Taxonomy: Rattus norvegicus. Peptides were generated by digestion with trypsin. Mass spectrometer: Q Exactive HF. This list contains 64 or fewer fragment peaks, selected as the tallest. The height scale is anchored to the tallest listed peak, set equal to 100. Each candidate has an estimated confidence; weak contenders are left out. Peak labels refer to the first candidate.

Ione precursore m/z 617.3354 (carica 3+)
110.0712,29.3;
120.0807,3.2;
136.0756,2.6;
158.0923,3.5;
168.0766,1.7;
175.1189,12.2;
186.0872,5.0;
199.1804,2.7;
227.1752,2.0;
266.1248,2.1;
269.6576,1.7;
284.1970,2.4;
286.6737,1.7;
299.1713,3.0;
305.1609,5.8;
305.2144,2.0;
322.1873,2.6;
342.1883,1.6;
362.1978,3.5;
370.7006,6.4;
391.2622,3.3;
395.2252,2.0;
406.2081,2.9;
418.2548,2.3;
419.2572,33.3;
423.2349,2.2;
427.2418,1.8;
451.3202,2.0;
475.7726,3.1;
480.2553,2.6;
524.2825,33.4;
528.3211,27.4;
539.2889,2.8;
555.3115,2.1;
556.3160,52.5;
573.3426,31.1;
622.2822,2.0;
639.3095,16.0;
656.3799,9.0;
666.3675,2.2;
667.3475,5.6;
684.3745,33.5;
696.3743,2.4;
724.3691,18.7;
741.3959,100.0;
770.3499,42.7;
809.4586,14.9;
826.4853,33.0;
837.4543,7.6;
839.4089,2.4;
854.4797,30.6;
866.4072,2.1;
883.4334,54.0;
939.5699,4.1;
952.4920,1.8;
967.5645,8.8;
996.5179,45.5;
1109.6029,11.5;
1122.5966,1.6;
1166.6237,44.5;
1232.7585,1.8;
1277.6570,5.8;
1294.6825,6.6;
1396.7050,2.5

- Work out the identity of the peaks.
  175.12 -> y1 +R, 322.19 -> y2 +F, 423.23 -> y3 +T, 524.28 -> y4 +T, 639.31 -> y5 +D, 770.35 -> y6 +M, 883.43 -> y7 +L, 996.52 -> y8 +L, 1109.60 -> y9 +L, 1166.62 -> y10 +G, 1294.68 -> y11 +Q, 419.26 -> b1 +[TMTpro]-N, 556.32 -> b2 +H, 684.37 -> b3 +Q, 741.40 -> b4 +G, 854.48 -> b5 +L, 967.56 -> b6 +L, 158.09 -> y1-NH3, 305.16 -> y2-NH3, 406.21 -> y3-NH3, 622.28 -> y5-NH3, 866.41 -> y7-NH3, 1277.66 -> y11-NH3, 539.29 -> b2-NH3, 269.66 -> b2-H2O++, 666.37 -> b3-H2O, 667.35 -> b3-NH3, 724.37 -> b4-NH3, 362.20 -> b4-H2O++, 837.45 -> b5-NH3, 475.77 -> b6-NH3++, 391.26 -> a1, 528.32 -> a2, 656.38 -> a3, 826.49 -> a5, 939.57 -> a6, 186.09 -> int QG, 199.18 -> int LL-CO, 227.18 -> int LL, 266.12 -> int HQ, 284.20 -> int GLL, 299.17 -> int QGL, 110.07 -> imm(H), 120.08 -> imm(F), 305.21 -> intact tag

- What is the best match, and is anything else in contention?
  - [TMTpro]-NHQGLLLMDTTFR (99%)

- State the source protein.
  Pyruvate carboxylase, mitochondrial (Pc, P52873), residues 559 to 571.